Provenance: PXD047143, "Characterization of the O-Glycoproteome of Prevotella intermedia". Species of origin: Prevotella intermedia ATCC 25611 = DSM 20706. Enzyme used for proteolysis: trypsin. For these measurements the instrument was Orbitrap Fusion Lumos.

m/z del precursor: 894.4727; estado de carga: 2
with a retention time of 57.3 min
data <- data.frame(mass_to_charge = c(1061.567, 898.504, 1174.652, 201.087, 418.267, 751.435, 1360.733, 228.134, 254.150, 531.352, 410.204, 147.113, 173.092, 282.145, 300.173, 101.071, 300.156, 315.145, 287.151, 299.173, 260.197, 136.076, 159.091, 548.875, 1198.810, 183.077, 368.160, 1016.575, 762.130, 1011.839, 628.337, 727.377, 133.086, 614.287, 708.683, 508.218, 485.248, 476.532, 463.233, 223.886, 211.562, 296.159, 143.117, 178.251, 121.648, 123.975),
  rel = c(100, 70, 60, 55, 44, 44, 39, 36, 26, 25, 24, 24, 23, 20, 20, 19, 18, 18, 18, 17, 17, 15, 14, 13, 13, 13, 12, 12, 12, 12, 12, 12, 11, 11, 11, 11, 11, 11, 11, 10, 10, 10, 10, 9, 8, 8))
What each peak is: 147.113 y1; 260.197 y2; 418.267 y4; 531.352 y5; 751.435 y7; 898.504 y8; 1061.567 y9; 1174.652 y10; 1360.733 y11; 201.087 b2; 300.156 b3; 727.377 b6; 183.077 b2-H2O; 282.145 b3-H2O; 410.204 b4-H2O; 173.092 a2; 228.134 VQ internal; 287.151 QW-CO internal; 299.173 AVQ internal; 300.173 WL internal; 315.145 QW internal; 368.160 YFG internal; 463.233 WLY internal; 485.248 AVQW internal; 101.071 Imm-Q; 136.076 Imm-Y; 159.091 Imm-W
ID: EAVQWLYFGYLSAIK
Match confidence: 0.99
Next best: -
Mods: none
Calculated monoisotopic mass: 1786.9294 Da
Error: +0.8 ppm
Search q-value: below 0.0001
Order taken from the database: E1-A2, G9-Y10, S12-A13